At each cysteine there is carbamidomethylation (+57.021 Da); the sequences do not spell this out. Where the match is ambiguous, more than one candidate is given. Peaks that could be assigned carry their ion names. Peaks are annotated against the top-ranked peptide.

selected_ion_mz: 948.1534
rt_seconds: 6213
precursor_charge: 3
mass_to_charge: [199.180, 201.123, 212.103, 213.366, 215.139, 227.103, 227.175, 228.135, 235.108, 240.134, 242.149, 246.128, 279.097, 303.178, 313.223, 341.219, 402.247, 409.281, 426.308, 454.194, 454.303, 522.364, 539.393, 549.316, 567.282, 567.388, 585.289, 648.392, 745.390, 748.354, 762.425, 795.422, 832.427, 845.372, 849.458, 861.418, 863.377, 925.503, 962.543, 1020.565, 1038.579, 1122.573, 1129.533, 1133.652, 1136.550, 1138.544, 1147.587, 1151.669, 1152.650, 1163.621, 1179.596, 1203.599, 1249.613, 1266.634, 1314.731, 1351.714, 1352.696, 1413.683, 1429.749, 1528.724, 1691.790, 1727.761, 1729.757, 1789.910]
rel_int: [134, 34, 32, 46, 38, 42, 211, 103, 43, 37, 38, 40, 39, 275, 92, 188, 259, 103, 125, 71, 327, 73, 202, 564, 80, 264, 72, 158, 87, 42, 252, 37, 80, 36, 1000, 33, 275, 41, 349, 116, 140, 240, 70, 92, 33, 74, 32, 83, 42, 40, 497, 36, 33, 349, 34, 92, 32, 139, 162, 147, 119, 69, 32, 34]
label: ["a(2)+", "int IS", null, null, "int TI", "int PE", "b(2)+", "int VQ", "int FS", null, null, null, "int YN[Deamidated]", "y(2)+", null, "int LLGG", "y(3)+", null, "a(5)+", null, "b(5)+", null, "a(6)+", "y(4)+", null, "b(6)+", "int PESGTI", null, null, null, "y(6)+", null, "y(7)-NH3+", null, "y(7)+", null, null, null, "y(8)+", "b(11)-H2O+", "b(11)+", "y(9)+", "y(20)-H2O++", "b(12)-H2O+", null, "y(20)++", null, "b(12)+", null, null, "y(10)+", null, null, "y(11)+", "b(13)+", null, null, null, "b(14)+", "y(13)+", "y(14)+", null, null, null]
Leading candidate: LLLGGLPESGTIYN[Deamidated]FSGCISNVFVQR [near certain]
PTMs: deamidation on N14
Molecular formula: C128H200N32O39S
Intensity explained: 78%
Neutral mass: 2841.438 Da
Residues the ladder does not order: L3-G5, P7-T11, N21-V22, Q25-R26

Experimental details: The material is from Homo sapiens. Experimental condition: material: lung tissue; clinical group: adjacent non-malignant lung tissue; method: nanoLC-MS/MS, Q Exactive Plus, data-dependent, label-free. The enzyme used for digestion was trypsin. Peptides were fragmented with HCD.